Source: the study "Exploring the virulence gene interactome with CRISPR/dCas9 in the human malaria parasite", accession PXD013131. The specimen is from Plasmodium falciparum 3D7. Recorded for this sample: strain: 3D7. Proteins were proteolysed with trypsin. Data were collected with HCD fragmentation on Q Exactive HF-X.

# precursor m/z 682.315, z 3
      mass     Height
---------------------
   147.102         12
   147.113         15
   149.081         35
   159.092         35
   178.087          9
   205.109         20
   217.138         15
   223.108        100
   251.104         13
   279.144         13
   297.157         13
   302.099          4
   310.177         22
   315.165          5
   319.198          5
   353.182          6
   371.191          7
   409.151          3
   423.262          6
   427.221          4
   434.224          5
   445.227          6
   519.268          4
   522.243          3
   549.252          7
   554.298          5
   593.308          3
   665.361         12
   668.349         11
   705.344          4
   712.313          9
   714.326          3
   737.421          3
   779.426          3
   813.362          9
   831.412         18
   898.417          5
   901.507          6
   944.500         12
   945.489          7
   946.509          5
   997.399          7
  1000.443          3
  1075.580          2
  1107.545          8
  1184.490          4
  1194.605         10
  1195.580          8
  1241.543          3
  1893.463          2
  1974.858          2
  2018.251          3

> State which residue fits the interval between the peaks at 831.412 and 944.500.
The difference is 113.088, which corresponds to leucine or isoleucine (L/I), residue mass 113.084.

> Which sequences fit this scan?
SYNEDNKSYLYNMLYK 0.99

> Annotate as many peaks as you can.
147.113 → y(1)
223.108 → a(2)
251.104 → b(2)
310.177 → y(2)
423.262 → y(3)
522.243 → int(LYNM)
554.298 → y(4)
668.349 → y(5)
831.412 → y(6)
944.500 → y(7)
1107.545 → y(8)
1194.605 → y(9)

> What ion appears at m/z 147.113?
m/z 147.113 is y(1): the last residue (K), charge 1+.

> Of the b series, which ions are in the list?
b2.

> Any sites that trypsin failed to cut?
The enzyme failed to cut after K7, giving a count of 1.

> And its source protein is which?
Heat shock protein 90, putative (PF3D7_1118200, Q8III6), residues 481 to 496.